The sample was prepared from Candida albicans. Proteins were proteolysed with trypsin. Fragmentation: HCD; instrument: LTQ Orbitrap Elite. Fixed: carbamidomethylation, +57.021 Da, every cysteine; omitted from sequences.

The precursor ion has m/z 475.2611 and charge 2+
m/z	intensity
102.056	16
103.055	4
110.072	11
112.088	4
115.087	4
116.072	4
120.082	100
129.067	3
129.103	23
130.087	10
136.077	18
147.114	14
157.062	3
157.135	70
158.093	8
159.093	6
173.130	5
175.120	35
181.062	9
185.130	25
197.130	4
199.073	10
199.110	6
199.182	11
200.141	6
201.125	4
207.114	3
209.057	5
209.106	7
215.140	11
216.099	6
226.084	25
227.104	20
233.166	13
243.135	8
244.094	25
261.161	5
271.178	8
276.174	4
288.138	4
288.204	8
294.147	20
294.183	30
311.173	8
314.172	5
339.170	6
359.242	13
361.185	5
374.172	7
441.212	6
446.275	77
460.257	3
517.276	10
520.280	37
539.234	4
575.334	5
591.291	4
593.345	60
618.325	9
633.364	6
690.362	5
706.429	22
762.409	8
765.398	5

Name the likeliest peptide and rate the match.
ENLFSALR
Confidence: very high, 99%

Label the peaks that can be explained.
ion	m/z
imm F	120.082
y4	446.275
y5	593.345
y1	175.120
b2-18	226.084
b2	244.094
y6	706.429
a1	102.056
y3	359.242
int LF-28	233.166
y2-17	271.178
y2	288.204
y1-17	158.093
a2	216.099
b3-18	339.170
int LF	261.161
y5-18	575.334
imm R-17	112.088
Likely interfering peptide: ALEIPEFK, charge 2, m/z 473.77; its peaks: y1 147.114, b2 185.130, y2 294.183, b3 314.172, y4 520.280, y5 633.364, y6 762.409